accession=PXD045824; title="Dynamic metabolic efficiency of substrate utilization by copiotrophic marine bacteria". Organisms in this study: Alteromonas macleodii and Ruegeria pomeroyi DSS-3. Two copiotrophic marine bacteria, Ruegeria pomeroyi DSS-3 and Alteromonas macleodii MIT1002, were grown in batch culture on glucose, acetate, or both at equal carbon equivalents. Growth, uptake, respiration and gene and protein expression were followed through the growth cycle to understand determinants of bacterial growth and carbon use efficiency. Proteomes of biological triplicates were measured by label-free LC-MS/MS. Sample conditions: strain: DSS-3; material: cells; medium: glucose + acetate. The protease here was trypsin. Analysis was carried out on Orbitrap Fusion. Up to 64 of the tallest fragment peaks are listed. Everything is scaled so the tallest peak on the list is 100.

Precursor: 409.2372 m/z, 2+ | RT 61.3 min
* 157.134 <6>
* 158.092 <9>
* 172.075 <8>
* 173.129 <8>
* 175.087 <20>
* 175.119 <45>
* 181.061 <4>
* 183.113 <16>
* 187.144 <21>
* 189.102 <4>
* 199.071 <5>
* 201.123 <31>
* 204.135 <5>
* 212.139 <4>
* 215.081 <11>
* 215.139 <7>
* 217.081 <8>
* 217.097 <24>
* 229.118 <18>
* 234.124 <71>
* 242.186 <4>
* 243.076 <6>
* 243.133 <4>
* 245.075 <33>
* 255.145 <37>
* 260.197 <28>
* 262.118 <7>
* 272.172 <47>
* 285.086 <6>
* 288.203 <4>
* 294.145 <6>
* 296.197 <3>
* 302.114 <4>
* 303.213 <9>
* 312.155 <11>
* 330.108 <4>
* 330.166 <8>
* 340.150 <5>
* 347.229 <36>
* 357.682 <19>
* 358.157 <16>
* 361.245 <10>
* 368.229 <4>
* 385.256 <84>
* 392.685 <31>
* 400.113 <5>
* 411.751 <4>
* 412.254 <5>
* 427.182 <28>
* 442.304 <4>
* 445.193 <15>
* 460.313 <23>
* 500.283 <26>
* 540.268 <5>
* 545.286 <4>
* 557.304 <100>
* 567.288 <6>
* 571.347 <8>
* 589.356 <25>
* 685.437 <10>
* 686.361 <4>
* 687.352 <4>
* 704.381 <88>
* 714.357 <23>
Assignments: 260.197 = y2; 347.229 = y3; 460.313 = y4; 589.356 = y5; 704.381 = y6; 229.118 = b2; 358.157 = b3; 242.186 = y2-18; 442.304 = y4-18; 571.347 = y5-18; 687.352 = y6-17; 340.150 = b3-18; 540.268 = b5-18; 201.123 = a2; 330.166 = a3; 445.193 = DELS internal
Proposed peptide: IDELSLK
Estimated confidence: near certain, 99%
Mods: none
Chemical formula: C36H64N8O13
Theoretical neutral mass: 816.4593 Da
Precursor mass error: +0.7 ppm
Backbone bonds with an ion: 5 of 6
From protein: Membrane protein insertase YidC (yidC, Q5LW11)
Position in protein: 96-102
Taxon: Ruegeria pomeroyi
Stretches of unproven order: L6-K7